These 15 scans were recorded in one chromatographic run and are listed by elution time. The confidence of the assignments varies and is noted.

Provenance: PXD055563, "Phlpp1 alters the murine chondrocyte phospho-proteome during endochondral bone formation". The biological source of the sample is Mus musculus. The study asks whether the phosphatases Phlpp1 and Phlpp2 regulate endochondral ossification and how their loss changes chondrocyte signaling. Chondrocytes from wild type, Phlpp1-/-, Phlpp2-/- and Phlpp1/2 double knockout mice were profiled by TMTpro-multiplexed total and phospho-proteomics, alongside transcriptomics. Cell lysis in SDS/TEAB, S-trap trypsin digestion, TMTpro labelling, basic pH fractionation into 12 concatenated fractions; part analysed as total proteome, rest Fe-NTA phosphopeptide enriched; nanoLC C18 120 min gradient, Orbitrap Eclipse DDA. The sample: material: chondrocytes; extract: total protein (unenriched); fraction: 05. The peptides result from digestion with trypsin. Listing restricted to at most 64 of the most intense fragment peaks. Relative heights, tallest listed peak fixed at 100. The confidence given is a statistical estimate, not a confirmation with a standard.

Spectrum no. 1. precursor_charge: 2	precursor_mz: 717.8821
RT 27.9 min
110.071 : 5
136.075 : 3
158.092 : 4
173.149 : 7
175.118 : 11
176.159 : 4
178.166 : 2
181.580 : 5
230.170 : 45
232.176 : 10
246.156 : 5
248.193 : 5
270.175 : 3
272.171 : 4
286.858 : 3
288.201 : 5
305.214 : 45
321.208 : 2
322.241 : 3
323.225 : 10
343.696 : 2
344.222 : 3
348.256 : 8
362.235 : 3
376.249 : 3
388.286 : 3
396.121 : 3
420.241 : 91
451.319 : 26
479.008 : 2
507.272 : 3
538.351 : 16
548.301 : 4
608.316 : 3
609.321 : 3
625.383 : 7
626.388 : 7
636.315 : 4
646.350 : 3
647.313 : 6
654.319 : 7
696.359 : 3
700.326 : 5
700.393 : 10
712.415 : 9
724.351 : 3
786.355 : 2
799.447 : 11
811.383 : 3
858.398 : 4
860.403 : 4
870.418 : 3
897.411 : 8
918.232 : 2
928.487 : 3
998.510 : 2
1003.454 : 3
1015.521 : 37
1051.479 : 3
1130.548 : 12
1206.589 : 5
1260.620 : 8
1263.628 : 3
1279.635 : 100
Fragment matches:
  305.214 whole tag
  420.241 b(1)
  451.319 y(1)
  507.272 b(2)
  538.351 y(2)
  608.316 a(3)
  625.383 y(3)
  636.315 b(3)
  712.415 y(4)
  799.447 y(5)
  897.411 b(6)
  928.487 y(6)
  1015.521 y(7)
Interpretation: (+304.21)-N(+0.98)SESSSSK(+304.21)
ID confidence: confident
Precursor mass error: +0.1 ppm
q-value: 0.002

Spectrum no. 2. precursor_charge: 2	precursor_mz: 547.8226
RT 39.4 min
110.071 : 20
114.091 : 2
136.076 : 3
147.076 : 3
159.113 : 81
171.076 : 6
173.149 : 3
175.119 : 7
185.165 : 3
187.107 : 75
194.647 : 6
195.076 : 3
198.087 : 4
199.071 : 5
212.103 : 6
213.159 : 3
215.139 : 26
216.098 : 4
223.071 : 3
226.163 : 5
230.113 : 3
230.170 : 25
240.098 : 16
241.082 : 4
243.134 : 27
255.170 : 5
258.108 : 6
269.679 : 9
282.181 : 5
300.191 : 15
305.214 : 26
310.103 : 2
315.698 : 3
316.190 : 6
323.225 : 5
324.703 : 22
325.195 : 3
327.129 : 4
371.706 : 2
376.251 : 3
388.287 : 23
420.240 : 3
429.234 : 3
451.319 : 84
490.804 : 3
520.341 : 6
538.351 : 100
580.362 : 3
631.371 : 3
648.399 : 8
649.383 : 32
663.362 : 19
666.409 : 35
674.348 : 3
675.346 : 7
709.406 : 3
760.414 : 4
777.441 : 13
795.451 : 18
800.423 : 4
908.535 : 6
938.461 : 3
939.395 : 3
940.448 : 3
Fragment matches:
  159.113 a(2)
  185.165 VL-CO internal
  187.107 b(2)
  198.087 QS-H2O internal
  213.159 VL internal
  215.139 LE-CO internal
  216.098 QS internal
  230.113 EQ-CO internal
  240.098 EQ-H2O internal
  243.134 LE internal
  258.108 EQ internal
  282.181 b(3)-H2O
  300.191 b(3)
  305.214 whole tag
  429.234 b(4)
  451.319 y(1)
  520.341 y(2)-H2O
  538.351 y(2)
  648.399 y(3)-H2O
  649.383 y(3)-NH3
  666.409 y(3)
  777.441 y(4)-H2O
  795.451 y(4)
  908.535 y(5)
Interpretation: SVLEQSK(+304.21)
ID confidence: confident
Precursor mass error: +0.2 ppm
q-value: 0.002

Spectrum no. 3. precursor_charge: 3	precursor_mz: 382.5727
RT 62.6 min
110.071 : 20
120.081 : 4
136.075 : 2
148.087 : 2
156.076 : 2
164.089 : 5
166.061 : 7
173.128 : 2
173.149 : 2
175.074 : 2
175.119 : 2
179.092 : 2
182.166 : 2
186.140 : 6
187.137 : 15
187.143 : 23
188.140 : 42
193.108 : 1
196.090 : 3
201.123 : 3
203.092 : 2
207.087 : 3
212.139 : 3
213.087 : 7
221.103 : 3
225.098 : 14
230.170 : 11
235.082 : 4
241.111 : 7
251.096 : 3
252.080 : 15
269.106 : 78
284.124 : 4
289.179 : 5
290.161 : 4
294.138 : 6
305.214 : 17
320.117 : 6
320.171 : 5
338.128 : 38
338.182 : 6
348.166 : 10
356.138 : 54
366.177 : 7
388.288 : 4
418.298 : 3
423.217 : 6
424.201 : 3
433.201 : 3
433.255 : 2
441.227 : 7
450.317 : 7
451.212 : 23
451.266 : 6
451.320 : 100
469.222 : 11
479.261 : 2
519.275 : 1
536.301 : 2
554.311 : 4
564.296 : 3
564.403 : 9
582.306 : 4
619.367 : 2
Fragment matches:
  110.071 imm H
  173.128 SL-CO internal
  201.123 SL internal
  207.087 HS-H2O internal
  225.098 HS internal
  241.111 a(2)
  251.096 b(2)-H2O
  269.106 b(2)
  305.214 whole tag
  320.171 HSL-H2O internal
  338.128 b(3)-H2O
  338.182 HSL internal
  356.138 b(3)
  441.227 a(4)
  451.212 b(4)-H2O
  451.266 HSLL internal
  451.320 y(1)
  469.222 b(4)
  554.311 a(5)
  564.296 b(5)-H2O
  564.403 y(2)
  582.306 b(5)
Interpretation: MHSLLIK(+304.21)
ID confidence: confident
Precursor mass error: -0.0 ppm
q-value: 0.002

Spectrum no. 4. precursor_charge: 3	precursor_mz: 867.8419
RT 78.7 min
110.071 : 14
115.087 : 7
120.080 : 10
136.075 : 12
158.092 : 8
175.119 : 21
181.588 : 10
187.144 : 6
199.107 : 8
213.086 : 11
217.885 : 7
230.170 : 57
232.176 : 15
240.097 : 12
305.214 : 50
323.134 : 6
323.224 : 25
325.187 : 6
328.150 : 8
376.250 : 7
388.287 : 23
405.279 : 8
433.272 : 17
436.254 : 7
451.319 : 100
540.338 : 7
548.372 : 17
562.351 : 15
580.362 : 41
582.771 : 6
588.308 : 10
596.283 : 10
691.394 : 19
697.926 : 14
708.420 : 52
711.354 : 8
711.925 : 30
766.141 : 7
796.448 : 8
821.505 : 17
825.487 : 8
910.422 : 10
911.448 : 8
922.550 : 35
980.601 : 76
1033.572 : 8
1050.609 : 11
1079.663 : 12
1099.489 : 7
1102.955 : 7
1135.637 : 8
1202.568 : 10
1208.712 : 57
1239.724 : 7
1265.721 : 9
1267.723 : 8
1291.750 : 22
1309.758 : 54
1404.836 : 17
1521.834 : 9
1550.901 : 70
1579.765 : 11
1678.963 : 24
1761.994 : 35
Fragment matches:
  305.214 whole tag
  405.279 a(1)
  433.272 b(1)
  451.319 y(1)
  540.338 b(4) 2+
  562.351 y(2)-H2O
  580.362 y(2)
  691.394 y(3)-NH3
  708.420 y(3)
  711.925 b(7) 2+
  821.505 y(4)
  922.550 y(5)
  980.601 b(3)
  1050.609 y(6)
  1079.663 b(4)
  1208.712 b(5)
  1291.750 y(8)
  1309.758 b(6)
  1404.836 b(7)-H2O
  1521.834 y(10)
  1550.901 b(8)
  1678.963 b(9)
  1761.994 b(10)-H2O
Interpretation: (+304.21)-QK(+304.21)DVETLQQTIQEK(+304.21) via the M+1 peak
ID confidence: confident
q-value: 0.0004

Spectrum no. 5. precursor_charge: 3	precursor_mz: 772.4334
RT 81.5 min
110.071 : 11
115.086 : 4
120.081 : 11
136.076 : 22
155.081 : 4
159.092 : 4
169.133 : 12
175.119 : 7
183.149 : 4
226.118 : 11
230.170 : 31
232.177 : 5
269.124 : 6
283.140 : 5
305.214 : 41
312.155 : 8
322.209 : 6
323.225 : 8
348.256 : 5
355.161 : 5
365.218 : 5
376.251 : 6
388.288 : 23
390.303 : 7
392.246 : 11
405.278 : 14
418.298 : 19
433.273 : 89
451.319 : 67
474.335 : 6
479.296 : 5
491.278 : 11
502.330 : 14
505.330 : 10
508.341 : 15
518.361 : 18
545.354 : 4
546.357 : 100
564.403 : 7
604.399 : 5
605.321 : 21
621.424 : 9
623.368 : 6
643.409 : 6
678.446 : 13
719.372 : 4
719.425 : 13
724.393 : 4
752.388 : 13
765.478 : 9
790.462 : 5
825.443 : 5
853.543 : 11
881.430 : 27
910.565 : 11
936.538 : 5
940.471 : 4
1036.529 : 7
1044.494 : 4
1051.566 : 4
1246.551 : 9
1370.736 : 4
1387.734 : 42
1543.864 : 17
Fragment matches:
  155.081 GP internal
  226.118 PQ internal
  283.140 GPQ internal
  305.214 whole tag
  355.161 PQE internal
  365.218 PPLG internal
  405.278 a(1)
  433.273 b(1)
  451.319 y(1)
  518.361 a(2)
  546.357 b(2)
  564.403 y(2)
  604.399 y(3)-NH3
  621.424 y(3)
  643.409 b(3)
  678.446 y(4)
  765.478 y(5)
  853.543 b(5)
  910.565 b(6)
  936.538 y(7)
  1051.566 y(8)
Interpretation: (+304.21)-QIPPLGPQEN(+0.98)GNSGGIK(+304.21)
ID confidence: fairly confident
Precursor mass error: +0.2 ppm

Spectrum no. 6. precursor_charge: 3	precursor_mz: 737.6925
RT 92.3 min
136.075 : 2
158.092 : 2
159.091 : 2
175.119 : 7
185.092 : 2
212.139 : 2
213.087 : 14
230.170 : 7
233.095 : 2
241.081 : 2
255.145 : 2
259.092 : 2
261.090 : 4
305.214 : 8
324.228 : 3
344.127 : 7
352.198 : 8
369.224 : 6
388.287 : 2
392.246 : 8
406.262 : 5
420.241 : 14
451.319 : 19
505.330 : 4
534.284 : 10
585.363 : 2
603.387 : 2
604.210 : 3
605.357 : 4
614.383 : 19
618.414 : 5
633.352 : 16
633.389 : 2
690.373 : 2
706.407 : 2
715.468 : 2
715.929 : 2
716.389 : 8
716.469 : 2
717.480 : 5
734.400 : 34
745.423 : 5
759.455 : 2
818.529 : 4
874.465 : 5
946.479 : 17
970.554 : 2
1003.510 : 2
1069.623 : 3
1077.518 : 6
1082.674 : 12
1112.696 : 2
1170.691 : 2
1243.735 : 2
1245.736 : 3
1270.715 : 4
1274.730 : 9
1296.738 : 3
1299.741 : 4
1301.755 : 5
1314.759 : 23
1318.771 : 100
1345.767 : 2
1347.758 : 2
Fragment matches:
  136.075 imm Y
  305.214 whole tag
  344.127 PDM internal
  392.246 a(1)
  420.241 b(1)
  451.319 y(1)
  534.284 b(2)
  604.210 PDMME internal
  605.357 a(3)
  614.383 y(2)
  633.352 b(3)
  706.407 a(4)
  716.389 b(4)-H2O
  734.400 b(4)
  745.423 y(3)
  874.465 y(4)
  946.479 b(6)
  1003.510 y(5)
  1077.518 b(7)
Interpretation: (+304.21)-N(+0.98)NVTPDMMEEMYK(+304.21)
ID confidence: confident
Precursor mass error: +0.1 ppm
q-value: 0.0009

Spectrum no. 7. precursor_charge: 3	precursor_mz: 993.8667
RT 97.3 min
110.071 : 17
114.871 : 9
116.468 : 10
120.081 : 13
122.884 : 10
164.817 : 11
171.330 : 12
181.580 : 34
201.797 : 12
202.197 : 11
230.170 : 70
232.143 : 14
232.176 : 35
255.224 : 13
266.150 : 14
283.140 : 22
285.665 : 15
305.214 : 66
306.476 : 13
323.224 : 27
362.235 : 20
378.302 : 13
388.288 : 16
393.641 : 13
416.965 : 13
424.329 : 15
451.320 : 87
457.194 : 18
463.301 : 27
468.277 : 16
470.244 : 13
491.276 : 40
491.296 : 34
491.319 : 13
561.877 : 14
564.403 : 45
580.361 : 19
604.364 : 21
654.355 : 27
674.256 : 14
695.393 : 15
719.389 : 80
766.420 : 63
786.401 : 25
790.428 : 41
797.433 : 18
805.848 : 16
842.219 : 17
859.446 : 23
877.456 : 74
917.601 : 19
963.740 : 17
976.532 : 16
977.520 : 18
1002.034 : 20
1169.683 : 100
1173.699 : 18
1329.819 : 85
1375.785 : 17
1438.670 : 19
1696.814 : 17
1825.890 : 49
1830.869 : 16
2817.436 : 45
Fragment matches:
  283.140 GPQ internal
  305.214 whole tag
  362.235 b(1)
  451.320 y(1)
  491.276 b(2)
  564.403 y(2)
  604.364 b(3)
  719.389 b(4)
  790.428 b(5)
  859.446 b(6)-H2O
  877.456 b(6)
  976.532 b(7)
  1329.819 y(9)
Interpretation: (+304.21)-GEIDASVPEMEADLRGPQVDIK(+304.21) via the M+2 peak
ID confidence: fairly confident
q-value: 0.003

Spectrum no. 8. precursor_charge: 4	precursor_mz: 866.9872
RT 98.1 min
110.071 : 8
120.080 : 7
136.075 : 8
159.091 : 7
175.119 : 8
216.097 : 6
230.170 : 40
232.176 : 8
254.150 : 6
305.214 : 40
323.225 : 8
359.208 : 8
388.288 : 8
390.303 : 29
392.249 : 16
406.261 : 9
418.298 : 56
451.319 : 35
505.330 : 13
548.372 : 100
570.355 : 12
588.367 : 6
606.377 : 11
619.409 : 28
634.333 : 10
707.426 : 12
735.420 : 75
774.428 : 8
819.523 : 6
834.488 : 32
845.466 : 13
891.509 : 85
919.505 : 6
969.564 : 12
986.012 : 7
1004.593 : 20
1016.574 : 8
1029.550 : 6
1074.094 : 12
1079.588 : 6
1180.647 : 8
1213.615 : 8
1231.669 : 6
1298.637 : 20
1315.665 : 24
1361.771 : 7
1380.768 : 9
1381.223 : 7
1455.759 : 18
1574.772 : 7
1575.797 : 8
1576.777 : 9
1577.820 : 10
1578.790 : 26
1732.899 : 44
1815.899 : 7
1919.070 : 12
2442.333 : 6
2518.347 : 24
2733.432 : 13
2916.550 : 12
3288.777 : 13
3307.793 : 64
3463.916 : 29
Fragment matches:
  216.097 TN internal
  305.214 whole tag
  390.303 a(1)
  418.298 b(1)
  451.319 y(1)
  505.330 b(2)
  548.372 y(2)
  588.367 b(3)-H2O
  606.377 b(3)
  619.409 y(3)
  707.426 a(4)
  735.420 b(4)
  819.523 y(5)
  834.488 b(5)
  891.509 b(6)
  1004.593 b(7)
  1016.574 y(13) 2+
  1074.094 y(14) 2+
  1180.647 y(16) 2+
  1919.070 y(12)
  2518.347 b(18)
  2733.432 b(20)
Interpretation: (+304.21)-ISTEVGITNVDLSTVDK(+304.21)DQSIAPK(+304.21) + a sodium ion in place of a proton (+21.982 Da) (site open)
ID confidence: fairly confident

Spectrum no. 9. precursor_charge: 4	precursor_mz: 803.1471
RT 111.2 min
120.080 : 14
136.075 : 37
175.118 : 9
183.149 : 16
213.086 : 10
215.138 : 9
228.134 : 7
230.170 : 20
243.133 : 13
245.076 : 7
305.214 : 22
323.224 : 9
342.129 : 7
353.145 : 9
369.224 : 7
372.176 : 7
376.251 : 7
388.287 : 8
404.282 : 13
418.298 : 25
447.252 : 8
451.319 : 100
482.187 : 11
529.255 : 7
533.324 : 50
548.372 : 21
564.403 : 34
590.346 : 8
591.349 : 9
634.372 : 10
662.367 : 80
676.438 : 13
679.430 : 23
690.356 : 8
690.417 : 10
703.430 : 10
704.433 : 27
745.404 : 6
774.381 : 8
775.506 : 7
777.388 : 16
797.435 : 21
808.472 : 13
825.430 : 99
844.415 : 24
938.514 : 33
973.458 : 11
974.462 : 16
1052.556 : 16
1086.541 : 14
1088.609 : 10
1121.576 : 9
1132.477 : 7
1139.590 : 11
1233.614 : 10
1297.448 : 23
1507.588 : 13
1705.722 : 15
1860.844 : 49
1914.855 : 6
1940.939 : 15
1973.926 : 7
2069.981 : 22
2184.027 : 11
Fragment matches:
  136.075 imm Y
  213.086 PD internal
  228.134 LN internal
  245.076 DE internal
  305.214 whole tag
  418.298 b(1)
  451.319 y(1)
  533.324 b(2)
  564.403 y(2)
  634.372 a(3)
  662.367 b(3)
  679.430 y(3)
  797.435 a(4)
  808.472 y(4)
  825.430 b(4)
  938.514 b(5)
  1052.556 b(6)
  1121.576 b(7)-H2O
  1139.590 b(7)
  1860.844 y(13)
  1940.939 b(14)
  1973.926 y(14)
  2069.981 b(15)
  2184.027 b(16)
Interpretation: (+304.21)-LDEYLNSPLPDEIDENSMEDIK(+304.21), carrying a sodium ion in place of a proton (+21.982 Da) at an undetermined site
ID confidence: fairly confident

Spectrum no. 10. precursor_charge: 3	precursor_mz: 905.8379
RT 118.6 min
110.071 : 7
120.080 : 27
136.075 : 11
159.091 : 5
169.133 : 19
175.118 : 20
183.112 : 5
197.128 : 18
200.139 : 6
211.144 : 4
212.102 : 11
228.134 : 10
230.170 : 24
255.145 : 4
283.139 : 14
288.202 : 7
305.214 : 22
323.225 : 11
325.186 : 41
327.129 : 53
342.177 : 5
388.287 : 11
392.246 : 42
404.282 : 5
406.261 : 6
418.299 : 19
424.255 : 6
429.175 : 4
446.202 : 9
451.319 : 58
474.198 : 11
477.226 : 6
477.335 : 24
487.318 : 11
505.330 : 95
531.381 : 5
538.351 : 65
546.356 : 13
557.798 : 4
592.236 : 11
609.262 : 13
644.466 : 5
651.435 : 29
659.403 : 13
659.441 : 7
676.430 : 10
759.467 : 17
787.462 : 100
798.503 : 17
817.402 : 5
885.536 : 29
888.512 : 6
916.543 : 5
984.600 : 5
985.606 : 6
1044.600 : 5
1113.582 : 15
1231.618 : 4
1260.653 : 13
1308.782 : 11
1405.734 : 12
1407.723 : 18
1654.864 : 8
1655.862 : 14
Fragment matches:
  120.080 imm F
  169.133 PV-CO internal
  197.128 PV internal
  200.139 VQ-CO internal
  211.144 IP internal
  212.102 PN internal
  228.134 VQ internal
  283.139 PGQ internal
  305.214 whole tag
  325.186 PVQ internal
  327.129 PND internal
  392.246 b(1)
  424.255 PVQV internal
  451.319 y(1)
  474.198 PNDF internal
  477.335 a(2)
  487.318 b(2)-H2O
  505.330 b(2)
  538.351 y(2)
  609.262 PGQPND internal
  651.435 y(3)
  659.403 b(4)
  759.467 a(5)
  787.462 b(5)
  798.503 y(4)
  885.536 y(5)
  984.600 y(6)
  985.606 y(6) iso1
  1113.582 b(8)
  1260.653 b(9)
  1308.782 y(9)
  1407.723 b(10)
Interpretation: (+304.21)-SIPGQPNDFFPVQVSFISK(+304.21)
ID confidence: confident
Precursor mass error: -0.4 ppm
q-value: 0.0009

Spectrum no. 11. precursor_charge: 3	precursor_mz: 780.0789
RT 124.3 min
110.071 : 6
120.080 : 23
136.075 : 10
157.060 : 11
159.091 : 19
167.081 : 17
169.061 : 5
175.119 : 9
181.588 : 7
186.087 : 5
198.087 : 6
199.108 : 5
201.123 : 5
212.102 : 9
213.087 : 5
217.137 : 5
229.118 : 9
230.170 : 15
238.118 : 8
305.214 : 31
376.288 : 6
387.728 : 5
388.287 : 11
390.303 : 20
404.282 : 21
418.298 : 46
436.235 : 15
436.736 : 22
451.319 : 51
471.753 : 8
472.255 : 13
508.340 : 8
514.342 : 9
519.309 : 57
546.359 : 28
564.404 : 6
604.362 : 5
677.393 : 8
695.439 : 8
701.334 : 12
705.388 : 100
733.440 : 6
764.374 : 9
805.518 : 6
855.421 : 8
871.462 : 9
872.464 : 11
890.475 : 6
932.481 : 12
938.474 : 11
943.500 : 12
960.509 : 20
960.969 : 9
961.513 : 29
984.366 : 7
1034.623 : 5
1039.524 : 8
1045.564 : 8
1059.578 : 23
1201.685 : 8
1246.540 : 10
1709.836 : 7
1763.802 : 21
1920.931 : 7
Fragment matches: -
Interpretation: unidentified

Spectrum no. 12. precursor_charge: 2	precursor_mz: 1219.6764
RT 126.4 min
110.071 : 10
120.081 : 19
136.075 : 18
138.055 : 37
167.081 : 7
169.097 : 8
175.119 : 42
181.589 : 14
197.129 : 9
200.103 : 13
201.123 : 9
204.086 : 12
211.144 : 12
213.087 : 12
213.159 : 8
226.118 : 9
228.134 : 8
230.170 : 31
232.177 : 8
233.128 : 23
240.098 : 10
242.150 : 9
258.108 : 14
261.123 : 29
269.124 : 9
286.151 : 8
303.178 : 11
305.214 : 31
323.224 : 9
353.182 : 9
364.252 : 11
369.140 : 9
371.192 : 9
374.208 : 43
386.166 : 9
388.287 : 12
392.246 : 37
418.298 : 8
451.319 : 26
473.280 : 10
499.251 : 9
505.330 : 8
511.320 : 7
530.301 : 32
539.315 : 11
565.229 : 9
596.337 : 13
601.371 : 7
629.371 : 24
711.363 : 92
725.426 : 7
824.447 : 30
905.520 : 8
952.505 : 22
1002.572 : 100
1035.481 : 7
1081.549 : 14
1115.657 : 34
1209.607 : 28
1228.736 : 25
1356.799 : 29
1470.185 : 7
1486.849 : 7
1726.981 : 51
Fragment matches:
  120.081 imm F
  136.075 imm Y
  175.119 y(1)
  200.103 AQ internal
  211.144 LP internal
  213.159 LV internal
  228.134 GVA internal
  233.128 PY-CO internal
  240.098 QE-H2O internal
  242.150 LQ internal
  258.108 QE internal
  261.123 PY internal
  286.151 y(2)-NH3
  303.178 y(2)
  305.214 whole tag
  353.182 LQE-H2O internal
  364.252 a(1)
  371.192 LQE internal
  374.208 LPY internal
  386.166 QEQ internal
  392.246 b(1)
  473.280 y(4)
  499.251 LQEQ internal
  511.320 a(2)
  530.301 y(5)
  539.315 b(2)
  596.337 b(3)
  629.371 y(6)
  711.363 b(4)
  725.426 y(7)-NH3
  824.447 b(5)
  905.520 y(8)
  952.505 b(6)
  1002.572 y(9)
  1081.549 b(7)
  1115.657 y(10)
  1209.607 b(8)
  1228.736 y(11)
  1356.799 y(12)
  1726.981 y(15)
Interpretation: (+304.21)-SFGDLQEQILPYLVGVAQR via the M+1 peak
ID confidence: confident
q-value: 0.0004

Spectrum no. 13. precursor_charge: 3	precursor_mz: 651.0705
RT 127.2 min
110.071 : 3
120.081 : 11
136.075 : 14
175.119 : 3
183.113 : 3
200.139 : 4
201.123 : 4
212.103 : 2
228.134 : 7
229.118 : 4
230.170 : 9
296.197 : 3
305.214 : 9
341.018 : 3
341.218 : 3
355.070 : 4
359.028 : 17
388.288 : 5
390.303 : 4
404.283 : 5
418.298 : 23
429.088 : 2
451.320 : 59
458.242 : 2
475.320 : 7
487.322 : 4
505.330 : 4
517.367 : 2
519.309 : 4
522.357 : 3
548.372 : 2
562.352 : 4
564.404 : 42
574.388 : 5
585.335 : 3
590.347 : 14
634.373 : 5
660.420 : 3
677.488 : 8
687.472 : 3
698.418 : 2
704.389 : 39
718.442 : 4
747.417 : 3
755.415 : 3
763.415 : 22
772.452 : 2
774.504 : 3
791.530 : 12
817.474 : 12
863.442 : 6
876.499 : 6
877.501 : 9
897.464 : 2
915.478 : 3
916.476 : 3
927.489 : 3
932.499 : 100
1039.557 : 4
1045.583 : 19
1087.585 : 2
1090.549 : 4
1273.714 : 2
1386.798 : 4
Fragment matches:
  200.139 NL-CO internal
  201.123 LD-CO internal
  228.134 NL internal
  229.118 LD internal
  305.214 whole tag
  341.218 ILN internal
  390.303 a(1)
  418.298 b(1)
  451.320 y(1)
  475.320 b(2)
  562.352 a(3)
  564.404 y(2)
  590.347 b(3)
  677.488 y(3)
  704.389 b(4)
  774.504 y(4)-NH3
  791.530 y(4)
  817.474 b(5)
  915.478 b(6)-NH3
  916.476 b(6)-NH3 iso1
  932.499 b(6)
  1045.583 b(7)
Interpretation: (+304.21)-IGDNLDILNLLK(+304.21) via the M+2 peak
ID confidence: confident
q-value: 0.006

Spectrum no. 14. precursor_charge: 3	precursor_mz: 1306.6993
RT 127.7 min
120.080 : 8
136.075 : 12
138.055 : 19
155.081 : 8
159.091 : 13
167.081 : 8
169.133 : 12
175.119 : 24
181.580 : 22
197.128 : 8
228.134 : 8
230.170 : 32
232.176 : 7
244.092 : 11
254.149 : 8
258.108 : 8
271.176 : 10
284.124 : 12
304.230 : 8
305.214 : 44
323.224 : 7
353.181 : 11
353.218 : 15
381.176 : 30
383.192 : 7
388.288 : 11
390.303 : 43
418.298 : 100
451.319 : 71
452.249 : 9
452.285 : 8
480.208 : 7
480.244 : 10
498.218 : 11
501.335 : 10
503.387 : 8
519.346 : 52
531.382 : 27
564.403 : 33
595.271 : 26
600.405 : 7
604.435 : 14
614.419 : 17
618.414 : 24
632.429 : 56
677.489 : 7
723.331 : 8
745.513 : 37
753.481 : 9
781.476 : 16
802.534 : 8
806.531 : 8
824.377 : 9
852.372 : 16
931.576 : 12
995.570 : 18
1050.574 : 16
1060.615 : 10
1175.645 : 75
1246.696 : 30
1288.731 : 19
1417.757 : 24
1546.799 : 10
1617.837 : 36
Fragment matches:
  155.081 PG internal
  159.091 imm W
  244.092 DQ internal
  258.108 QE internal
  284.124 PGE internal
  305.214 whole tag
  381.176 PPGE internal
  383.192 PGEV internal
  390.303 a(1)
  418.298 b(1)
  451.319 y(1)
  480.244 PPGEV internal
  498.218 PGEVD internal
  501.335 b(2)-H2O
  519.346 b(2)
  564.403 y(2)
  595.271 PPGEVD internal
  604.435 a(3)
  614.419 b(3)-H2O
  632.429 b(3)
  677.489 y(3)
  745.513 b(4)
  802.534 b(5)
  806.531 y(4)
  931.576 b(6)
  1060.615 b(7)
  1175.645 b(8)
  1288.731 b(9)
Interpretation: (+304.21)-LTIIGEEDLPPGEVDQELIEDGQWEEILK(+304.21) via the M+2 peak
ID confidence: fairly confident
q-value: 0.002

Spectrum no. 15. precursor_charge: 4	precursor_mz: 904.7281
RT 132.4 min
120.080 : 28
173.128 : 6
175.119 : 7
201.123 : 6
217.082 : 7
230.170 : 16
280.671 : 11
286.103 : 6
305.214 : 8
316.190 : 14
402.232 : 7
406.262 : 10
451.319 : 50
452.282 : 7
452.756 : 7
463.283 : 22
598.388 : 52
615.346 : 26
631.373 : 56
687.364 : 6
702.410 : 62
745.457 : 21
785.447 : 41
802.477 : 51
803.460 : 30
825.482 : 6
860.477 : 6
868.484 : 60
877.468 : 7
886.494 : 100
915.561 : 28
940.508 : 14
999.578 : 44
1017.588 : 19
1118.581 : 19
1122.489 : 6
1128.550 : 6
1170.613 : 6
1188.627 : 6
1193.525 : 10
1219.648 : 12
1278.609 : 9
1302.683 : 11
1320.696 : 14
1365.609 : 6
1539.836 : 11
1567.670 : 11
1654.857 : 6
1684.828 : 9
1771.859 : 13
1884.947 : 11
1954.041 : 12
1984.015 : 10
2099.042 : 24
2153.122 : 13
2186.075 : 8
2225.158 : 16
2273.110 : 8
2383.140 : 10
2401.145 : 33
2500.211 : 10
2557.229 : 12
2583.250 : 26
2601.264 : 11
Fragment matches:
  120.080 imm F
  173.128 LS-CO internal
  201.123 LS internal
  217.082 DT internal
  305.214 whole tag
  406.262 b(1)
  451.319 y(1)
  463.283 b(2)
  598.388 y(2)
  631.373 b(4)
  702.410 b(5)
  745.457 y(3)
  785.447 b(6)-H2O
  802.477 y(4)
  803.460 b(6)
  877.468 y(13) 2+
  886.494 b(7)-H2O
  915.561 y(5)
  999.578 b(8)-H2O
  1017.588 b(8)
  1219.648 b(10)
  1302.683 b(11)-H2O
  1320.696 b(11)
  1654.857 y(12)
  1954.041 y(15)
  2099.042 b(19)
  2186.075 b(20)
  2225.158 y(18)
  2273.110 b(21)
Interpretation: (+304.21)-TGPAATTLSDTAAAESLVDSSEVTVIGFFK(+304.21), carrying a sodium ion in place of a proton (+21.982 Da) at an undetermined site
ID confidence: fairly confident